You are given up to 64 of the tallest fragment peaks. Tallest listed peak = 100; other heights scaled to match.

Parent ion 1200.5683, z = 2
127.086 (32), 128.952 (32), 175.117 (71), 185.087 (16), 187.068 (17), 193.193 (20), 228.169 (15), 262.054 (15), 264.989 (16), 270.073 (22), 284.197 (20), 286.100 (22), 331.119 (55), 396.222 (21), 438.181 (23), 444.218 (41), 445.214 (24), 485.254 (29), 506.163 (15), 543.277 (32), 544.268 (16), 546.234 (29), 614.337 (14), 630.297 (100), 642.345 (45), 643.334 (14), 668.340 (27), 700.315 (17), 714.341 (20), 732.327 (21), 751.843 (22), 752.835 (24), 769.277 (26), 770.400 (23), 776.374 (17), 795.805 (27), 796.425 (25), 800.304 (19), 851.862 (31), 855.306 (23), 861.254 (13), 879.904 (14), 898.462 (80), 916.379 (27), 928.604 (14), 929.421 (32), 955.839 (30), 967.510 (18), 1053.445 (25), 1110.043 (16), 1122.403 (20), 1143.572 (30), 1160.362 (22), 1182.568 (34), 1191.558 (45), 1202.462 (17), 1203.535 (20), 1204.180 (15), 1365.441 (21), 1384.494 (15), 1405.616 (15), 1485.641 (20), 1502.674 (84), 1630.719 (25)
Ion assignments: y1+ = 175.117, y4+ = 444.218, y5+ = 630.297, y8+ = 916.379, y9+ = 1053.445, y13+ = 1405.616, y14+ = 1502.674, y14++ = 751.843, y16+ = 1630.719, y18++ = 879.904, y19++ = 929.421, b4+ = 331.119, b6+ = 543.277, b7+ = 642.345, b9+ = 770.400, b11+ = 898.462, y14-NH3+ = 1485.641, p-H2O++ = 1191.558, AIV internal = 284.197
Matches:
1) DSGAIVVGAGAPPPGTHGNDWGPDR [90%]
Precursor mass error: -1.4 ppm
Intensity explained: 45%
Cleavages seen: 11 of 24
Measured neutral mass: 2399.122 Da

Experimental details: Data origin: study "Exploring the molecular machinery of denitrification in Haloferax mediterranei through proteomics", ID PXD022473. The sample was taken from Haloferax mediterranei ATCC 33500. Sample conditions: strain: R-4 (ATCC 33500); material: membrane fraction (detergent micelles); genotype: wild type; treatment: anaerobic with 50 mM nitrate (denitrifying); time: 6 days anaerobic incubation; medium: 20% salt water with 0.5% yeast extract; extract: Triton X-100 solubilised membrane proteins; method: reversed-phase peptide LC, positive ESI QTOF, Auto MS/MS. Enzyme used for proteolysis: trypsin. Fragmentation technique: CID.